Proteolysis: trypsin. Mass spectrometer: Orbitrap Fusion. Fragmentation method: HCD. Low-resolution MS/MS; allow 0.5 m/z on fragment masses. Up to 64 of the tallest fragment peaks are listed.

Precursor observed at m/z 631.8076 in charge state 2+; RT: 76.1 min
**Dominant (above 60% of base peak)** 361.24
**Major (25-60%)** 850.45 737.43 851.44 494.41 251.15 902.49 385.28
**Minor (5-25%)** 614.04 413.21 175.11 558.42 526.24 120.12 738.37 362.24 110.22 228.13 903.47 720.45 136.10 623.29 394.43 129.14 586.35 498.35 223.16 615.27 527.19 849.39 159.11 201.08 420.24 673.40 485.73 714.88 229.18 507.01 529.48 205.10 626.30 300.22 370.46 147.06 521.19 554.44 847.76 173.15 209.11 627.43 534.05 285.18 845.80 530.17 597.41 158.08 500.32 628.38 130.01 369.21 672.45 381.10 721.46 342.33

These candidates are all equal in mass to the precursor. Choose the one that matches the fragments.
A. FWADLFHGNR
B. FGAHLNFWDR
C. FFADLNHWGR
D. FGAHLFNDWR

D = FGAHLFNDWR. Matched b and y ions: 2 for A, 12 for B, 3 for C and 14 for D.

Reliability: 99%
Interpreted peaks:
- imm H, 110.22
- y1-NH3, 158.08
- imm W, 159.11
- y1, 175.11
- b2, 205.10
- y2, 361.24
- y2 iso1, 362.24
- y5²⁺, 369.21
- a4 or b7-H2O²⁺, 385.28
- b4, 413.21
- y7²⁺, 494.41
- a5, 498.35
- b5, 526.24
- y9²⁺, 558.42
- b6, 673.40
- y5, 737.43
- y5 iso1, 738.37
- y6, 850.45
- y6 iso1, 851.44
- b8, 902.49
- b8 iso1, 903.47